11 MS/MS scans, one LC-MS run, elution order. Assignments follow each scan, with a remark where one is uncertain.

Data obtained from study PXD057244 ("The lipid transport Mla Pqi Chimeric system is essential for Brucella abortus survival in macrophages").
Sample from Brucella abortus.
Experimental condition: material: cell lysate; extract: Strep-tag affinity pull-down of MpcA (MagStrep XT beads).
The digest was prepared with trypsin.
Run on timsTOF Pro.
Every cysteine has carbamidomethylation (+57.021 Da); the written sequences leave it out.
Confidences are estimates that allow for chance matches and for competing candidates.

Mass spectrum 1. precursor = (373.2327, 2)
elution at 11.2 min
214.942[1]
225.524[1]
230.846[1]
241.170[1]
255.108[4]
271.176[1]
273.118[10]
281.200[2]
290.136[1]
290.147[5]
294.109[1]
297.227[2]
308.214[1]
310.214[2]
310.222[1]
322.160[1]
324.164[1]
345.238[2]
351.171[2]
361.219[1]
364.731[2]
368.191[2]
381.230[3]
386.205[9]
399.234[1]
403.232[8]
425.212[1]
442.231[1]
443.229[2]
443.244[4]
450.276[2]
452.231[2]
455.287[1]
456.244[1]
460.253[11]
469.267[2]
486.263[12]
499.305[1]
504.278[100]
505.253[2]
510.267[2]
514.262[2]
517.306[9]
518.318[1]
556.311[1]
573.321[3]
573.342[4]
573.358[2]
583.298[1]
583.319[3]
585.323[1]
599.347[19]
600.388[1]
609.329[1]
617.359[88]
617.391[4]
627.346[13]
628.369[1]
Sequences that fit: no reliable match
Observed mass: 744.451 Da

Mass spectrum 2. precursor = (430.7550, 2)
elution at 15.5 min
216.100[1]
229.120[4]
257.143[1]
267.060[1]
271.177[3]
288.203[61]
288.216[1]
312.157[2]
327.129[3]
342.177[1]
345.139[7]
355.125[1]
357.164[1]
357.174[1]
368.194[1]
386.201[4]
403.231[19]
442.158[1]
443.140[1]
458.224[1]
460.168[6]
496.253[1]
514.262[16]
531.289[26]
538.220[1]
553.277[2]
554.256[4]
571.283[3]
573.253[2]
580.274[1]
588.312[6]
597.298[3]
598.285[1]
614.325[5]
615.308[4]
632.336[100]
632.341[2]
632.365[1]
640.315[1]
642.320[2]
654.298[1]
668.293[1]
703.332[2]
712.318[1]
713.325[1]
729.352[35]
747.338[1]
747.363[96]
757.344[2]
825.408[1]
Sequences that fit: not identified
Observed mass: 859.495 Da
Some peaks fit a peptide that may have been co-isolated: LDTQDIR, 2+, precursor 430.73. Ions: b2 at 229.120, y2 at 288.203, y3 at 403.231, b4 at 458.224, y4 at 531.289, b5 at 573.253, y5 at 632.336, y6 at 747.363

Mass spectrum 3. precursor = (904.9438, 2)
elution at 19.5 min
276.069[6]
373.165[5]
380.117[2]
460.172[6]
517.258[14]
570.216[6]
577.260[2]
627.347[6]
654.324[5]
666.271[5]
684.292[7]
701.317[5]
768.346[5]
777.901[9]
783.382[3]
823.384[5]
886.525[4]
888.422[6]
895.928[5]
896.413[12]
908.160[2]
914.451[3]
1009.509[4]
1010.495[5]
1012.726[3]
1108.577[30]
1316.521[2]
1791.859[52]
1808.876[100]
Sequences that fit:
1. ELTNGEGVDVVYDSVGR [30%]
Observed mass: 1807.873 Da
Explained peaks: parent at 1808.876, y10 at 1108.577, parent-NH3^2 at 896.413, b7-NH3 at 684.292, parent-H2O^2 at 895.928, b7 at 701.317, y9 at 1009.509

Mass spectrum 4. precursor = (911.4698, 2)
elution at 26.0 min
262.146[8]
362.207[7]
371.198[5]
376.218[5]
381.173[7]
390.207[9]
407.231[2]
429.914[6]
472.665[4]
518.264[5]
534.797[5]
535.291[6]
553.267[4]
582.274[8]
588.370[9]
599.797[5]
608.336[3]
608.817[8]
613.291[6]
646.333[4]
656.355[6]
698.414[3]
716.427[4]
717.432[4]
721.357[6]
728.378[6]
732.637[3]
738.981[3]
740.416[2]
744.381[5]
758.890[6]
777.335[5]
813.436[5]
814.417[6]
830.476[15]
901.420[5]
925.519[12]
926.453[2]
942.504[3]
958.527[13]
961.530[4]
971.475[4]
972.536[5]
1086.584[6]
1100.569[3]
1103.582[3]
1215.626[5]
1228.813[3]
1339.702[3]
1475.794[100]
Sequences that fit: unknown
Observed mass: 1820.925 Da

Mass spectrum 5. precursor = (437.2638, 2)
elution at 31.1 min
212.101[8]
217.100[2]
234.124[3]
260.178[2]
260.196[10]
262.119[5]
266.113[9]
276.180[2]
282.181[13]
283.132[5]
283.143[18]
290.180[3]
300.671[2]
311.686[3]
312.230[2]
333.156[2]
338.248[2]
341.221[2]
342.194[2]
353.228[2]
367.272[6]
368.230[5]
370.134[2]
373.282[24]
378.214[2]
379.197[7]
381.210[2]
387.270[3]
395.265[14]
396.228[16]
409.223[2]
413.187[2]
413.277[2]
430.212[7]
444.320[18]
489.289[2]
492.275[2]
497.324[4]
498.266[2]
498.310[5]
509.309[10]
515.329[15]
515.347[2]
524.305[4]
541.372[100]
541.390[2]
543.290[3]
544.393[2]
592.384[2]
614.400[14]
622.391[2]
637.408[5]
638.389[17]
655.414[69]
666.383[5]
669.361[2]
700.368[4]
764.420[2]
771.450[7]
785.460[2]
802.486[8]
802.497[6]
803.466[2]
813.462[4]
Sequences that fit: no confident match
Observed mass: 872.513 Da

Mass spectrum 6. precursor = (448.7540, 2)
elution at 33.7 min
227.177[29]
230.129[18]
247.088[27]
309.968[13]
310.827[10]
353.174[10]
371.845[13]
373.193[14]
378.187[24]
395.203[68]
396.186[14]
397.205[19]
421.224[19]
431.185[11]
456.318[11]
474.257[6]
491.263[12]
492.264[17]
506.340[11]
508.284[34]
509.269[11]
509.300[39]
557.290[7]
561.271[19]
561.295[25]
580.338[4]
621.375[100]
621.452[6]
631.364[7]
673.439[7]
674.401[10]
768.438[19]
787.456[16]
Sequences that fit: no confident match
Observed mass: 895.493 Da

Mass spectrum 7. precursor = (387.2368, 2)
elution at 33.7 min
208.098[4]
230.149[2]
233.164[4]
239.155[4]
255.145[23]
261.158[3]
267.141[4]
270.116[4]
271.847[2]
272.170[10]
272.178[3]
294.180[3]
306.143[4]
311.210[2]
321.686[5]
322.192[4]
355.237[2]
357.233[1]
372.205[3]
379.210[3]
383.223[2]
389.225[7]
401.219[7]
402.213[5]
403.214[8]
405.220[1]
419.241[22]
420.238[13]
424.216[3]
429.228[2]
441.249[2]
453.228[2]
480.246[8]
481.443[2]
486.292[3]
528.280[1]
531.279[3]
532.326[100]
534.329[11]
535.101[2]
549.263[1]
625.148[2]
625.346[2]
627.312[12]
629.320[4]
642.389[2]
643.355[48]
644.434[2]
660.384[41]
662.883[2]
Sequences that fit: no reliable match
Observed mass: 772.459 Da

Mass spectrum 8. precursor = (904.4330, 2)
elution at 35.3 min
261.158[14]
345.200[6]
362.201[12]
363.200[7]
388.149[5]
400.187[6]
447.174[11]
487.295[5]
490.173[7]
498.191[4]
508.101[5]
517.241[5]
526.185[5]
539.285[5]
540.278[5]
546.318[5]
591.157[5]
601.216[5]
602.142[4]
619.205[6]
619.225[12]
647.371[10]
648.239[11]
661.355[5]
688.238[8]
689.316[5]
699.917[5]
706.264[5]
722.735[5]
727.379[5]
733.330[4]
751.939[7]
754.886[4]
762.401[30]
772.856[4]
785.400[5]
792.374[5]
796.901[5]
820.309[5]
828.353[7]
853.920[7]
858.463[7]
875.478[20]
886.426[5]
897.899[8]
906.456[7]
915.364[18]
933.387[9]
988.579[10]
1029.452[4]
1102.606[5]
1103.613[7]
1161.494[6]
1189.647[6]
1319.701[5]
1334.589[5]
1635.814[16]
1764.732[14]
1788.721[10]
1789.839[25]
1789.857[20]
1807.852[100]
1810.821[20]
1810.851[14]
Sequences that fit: no reliable match
Observed mass: 1806.851 Da
Some peaks fit a peptide that may have been co-isolated: GDTNTESNLIDTAITNK, 2+, precursor 903.94. Ions: y2 at 261.158, y3 at 362.201, b4 at 388.149, y6 at 647.371, y7 at 762.401, y8 at 875.478, y10 at 1102.606, y11 at 1189.647

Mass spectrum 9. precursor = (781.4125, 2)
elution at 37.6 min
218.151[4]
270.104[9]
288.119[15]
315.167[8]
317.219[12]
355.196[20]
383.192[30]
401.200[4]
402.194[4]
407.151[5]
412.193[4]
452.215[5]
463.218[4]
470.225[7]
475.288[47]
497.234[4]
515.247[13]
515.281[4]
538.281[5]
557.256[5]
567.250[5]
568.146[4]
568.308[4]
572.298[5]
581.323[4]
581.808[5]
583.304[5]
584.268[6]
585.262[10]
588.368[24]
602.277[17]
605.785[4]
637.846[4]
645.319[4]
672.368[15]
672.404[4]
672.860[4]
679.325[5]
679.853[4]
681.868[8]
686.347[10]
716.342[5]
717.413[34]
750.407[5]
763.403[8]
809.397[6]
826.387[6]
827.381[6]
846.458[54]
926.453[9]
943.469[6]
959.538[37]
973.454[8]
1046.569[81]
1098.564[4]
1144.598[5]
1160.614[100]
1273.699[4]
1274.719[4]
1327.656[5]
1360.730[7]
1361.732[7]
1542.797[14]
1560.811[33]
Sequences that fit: no confident match
Observed mass: 1560.810 Da
Some peaks fit a peptide that may have been co-isolated: AESINSLEELGTVAK, 2+, precursor 780.91. Ions: y2 at 218.151, b3 at 288.119, y3 at 317.219, b4 at 401.200, y5 at 475.288, b5 at 515.247, y6 at 588.368, b6 at 602.277, y7 at 717.413, y8 at 846.458, y9 at 959.538, b9 at 973.454, y10 at 1046.569, y11 at 1160.614, y12 at 1273.699, y13 at 1360.730

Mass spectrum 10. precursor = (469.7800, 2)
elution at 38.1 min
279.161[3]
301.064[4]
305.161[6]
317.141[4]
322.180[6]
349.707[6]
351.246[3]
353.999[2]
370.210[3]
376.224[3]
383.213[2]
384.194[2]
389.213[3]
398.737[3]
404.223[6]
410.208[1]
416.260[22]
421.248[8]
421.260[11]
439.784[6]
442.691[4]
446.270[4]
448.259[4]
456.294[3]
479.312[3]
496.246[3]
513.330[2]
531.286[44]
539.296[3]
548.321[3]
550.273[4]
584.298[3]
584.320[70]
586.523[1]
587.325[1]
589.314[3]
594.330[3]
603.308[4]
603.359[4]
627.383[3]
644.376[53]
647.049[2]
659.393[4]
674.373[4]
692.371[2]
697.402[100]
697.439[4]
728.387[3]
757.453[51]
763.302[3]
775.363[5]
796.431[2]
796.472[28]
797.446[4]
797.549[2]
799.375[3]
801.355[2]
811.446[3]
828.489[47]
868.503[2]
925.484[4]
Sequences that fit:
1. AAVLYVFR [50%]
Observed mass: 937.545 Da
Explained peaks: y5 at 697.402, y4 at 584.320, y6 at 796.472, y3 at 421.260, y3-NH3 at 404.223, y2-NH3 at 305.161, y6^2 at 398.737, int VLY at 376.224, int YVF at 410.208

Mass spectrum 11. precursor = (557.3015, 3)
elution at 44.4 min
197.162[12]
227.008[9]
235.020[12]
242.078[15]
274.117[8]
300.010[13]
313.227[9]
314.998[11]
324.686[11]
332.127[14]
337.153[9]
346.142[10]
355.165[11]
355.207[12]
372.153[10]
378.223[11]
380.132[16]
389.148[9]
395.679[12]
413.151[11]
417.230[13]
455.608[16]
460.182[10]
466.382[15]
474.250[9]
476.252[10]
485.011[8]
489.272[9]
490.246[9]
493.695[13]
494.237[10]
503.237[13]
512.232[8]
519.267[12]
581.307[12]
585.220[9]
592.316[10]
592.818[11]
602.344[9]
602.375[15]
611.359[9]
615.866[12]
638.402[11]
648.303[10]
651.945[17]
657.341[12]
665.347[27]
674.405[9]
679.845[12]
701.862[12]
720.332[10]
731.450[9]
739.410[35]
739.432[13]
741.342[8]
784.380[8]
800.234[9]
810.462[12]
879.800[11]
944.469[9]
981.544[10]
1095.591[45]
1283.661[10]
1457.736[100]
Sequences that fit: unassigned
Observed mass: 1668.883 Da